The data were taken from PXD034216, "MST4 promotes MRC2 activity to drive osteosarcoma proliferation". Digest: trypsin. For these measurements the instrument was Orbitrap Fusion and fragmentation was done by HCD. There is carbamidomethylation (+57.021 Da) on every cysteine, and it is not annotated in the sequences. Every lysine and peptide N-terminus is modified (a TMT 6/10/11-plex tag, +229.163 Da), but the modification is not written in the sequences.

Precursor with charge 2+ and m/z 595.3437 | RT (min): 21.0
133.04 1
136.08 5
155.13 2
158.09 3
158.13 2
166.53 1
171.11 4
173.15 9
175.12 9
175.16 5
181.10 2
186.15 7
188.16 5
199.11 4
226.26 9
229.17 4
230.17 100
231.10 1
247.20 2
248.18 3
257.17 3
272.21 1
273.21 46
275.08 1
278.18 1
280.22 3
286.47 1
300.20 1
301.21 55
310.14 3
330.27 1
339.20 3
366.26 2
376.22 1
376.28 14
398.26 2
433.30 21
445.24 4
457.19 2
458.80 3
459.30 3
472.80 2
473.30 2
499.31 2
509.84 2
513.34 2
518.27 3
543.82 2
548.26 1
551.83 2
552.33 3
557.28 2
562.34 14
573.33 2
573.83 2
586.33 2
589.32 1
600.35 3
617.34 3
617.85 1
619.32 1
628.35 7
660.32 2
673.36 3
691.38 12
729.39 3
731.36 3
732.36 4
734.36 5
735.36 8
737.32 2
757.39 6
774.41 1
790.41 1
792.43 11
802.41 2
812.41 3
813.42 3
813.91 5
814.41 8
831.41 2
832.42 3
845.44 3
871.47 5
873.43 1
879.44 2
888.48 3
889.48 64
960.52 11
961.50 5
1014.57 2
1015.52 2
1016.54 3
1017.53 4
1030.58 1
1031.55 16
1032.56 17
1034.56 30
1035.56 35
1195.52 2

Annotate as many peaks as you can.
376.28 y1
433.30 y2
562.34 y3
691.38 y4
792.43 y5
889.48 y6
445.24 y6++
301.21 b1
398.26 b2
499.31 b3
628.35 b4
757.39 b5
814.41 b6
774.41 y5-H2O
871.47 y6-H2O
273.21 a1
600.35 a4
586.33 prec-H2O++
457.19 int. PTEE
230.17 cleaved tag

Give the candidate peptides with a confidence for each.
APTEEGK
P(correct): 0.99
Close rivals: none

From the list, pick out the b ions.
b1, b2, b3, b4, b5 and b6.